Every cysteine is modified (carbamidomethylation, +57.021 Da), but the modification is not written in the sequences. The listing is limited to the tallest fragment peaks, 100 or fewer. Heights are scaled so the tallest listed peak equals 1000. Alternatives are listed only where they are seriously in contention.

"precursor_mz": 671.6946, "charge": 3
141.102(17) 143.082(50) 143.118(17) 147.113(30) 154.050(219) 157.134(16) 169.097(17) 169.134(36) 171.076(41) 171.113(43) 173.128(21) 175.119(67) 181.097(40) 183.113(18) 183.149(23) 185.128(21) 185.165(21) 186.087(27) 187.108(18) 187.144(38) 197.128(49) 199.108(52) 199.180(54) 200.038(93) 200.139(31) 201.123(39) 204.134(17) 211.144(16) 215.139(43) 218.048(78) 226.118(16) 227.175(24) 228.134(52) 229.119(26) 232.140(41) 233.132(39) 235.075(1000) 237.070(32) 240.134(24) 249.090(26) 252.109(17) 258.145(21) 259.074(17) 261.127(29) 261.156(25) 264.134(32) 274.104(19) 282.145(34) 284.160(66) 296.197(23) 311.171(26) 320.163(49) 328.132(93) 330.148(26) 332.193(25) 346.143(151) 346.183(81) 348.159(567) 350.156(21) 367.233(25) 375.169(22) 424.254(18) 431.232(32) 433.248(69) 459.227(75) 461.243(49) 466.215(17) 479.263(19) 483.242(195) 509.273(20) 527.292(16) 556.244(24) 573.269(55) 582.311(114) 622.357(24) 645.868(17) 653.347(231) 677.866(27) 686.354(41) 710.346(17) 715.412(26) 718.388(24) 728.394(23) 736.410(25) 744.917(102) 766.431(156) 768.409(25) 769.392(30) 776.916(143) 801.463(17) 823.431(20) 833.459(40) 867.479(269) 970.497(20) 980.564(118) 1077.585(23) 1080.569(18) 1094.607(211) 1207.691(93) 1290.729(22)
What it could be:
1. SM[Oxidation]IIPTM[Oxidation]INLTIAVHNGR (99%)
Mods: oxidation on M2 and oxidation on M7
Chemical formula: C86H149N25O26S2
Monoisotopic mass: 2012.0547 Da
Precursor error: +3.6 ppm
Neutral mass: 2012.062 Da
Residues whose order the peaks leave open: S1-M2
Fragment assignments: 175.119: y1 | 232.140: y2 | 346.183: y3 | 483.242: y4 | 582.311: y5 | 653.347: y6 | 766.431: y7 | 867.479: y8 | 980.564: y9 | 1094.607: y10 | 1207.691: y11 | 677.866: y12(2+) | 728.394: y13(2+) | 776.916: y14(2+) | 833.459: y15(2+) | 235.075: b2 | 348.159: b3 | 461.243: b4 | 466.215: y4-NH3 | 1077.585: y10-NH3 | 1290.729: y12-CH4SO | 645.868: y12-CH4SO(2+) | 744.917: y14-CH4SO(2+) | 768.409: y14-NH3(2+) | 801.463: y15-CH4SO(2+) | 171.076: b2-CH4SO | 284.160: b3-CH4SO | 330.148: b3-H2O | 320.163: a3 | 433.248: a4 | 143.118: internal-AV-CO | 157.134: internal-IA-CO | 171.113: internal-AV | 181.097: internal-PT-H2O | 183.149: internal-IP-CO | 185.128: internal-IA | 187.144: internal-LT-CO | 197.128: internal-LT-H2O | 199.108: internal-PT | 199.180: internal-II-CO | 200.139: internal-IN-CO | 211.144: internal-IP | 215.139: internal-LT | 227.175: internal-II | 228.134: internal-IN | 233.132: internal-M[Oxidation]I-CO | 249.090: internal-TM[Oxidation] | 252.109: internal-HN | 261.127: internal-M[Oxidation]I | 328.132: internal-PTM[Oxidation]-H2O | 346.143: internal-PTM[Oxidation] | 375.169: internal-M[Oxidation]IN | 459.227: internal-IPTM[Oxidation] | 573.269: internal-PTM[Oxidation]IN | 686.354: internal-PTM[Oxidation]INL
Further peaks fit a co-eluting peptide: ASDVFLAVDSYR/2 at m/z 671.84, with 274.104: b3 | 710.346: y6 | 823.431: y7 | 970.497: y8

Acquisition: The sample was sourced from Aliivibrio salmonicida LFI1238. The sample: strain: LFI1238; medium: minimal medium with 1% beta-chitin as sole carbon source; time: mid-exponential phase. Proteolytic enzyme: trypsin. The spectra come from Q Exactive, and fragmentation was by HCD.